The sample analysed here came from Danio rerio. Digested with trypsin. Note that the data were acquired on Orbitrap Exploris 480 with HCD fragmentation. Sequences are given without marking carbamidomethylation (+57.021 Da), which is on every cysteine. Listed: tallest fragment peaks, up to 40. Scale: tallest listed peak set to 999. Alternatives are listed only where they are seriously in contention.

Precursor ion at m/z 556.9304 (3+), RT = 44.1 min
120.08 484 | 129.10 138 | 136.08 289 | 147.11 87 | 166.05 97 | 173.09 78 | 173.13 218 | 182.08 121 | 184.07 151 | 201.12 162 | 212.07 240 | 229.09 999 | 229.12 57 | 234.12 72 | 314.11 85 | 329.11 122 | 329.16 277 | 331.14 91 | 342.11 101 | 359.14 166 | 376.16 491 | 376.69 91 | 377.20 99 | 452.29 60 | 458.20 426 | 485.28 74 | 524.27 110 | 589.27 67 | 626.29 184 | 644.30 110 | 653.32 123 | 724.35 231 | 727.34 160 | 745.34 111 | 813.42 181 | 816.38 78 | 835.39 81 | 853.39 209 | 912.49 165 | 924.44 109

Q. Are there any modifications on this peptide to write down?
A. No modifications to list.

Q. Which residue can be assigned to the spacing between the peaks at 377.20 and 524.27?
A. The spacing of 147.07 matches phenylalanine (F), whose residue mass is 147.07.

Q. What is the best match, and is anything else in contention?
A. RGEDVSTAEAEFTEK
Est. probability: 99%

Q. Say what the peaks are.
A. 147.11 (y1), 377.20 (y3), 524.27 (y4), 653.32 (y5), 724.35 (y6), 853.39 (y7), 924.44 (y8), 458.20 (b4), 644.30 (b6), 745.34 (b7), 816.38 (b8), 129.10 (y1-H2O), 835.39 (y7-H2O), 626.29 (b6-H2O), 727.34 (b7-H2O), 120.08 (F immonium)

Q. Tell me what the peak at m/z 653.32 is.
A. Peak m/z 653.32 -> y5: the last 5 residues (EFTEK), charge 1+.

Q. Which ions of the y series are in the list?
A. y1, y3, y4, y5, y6, y7 and y8.

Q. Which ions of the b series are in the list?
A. b4, b6, b7 and b8.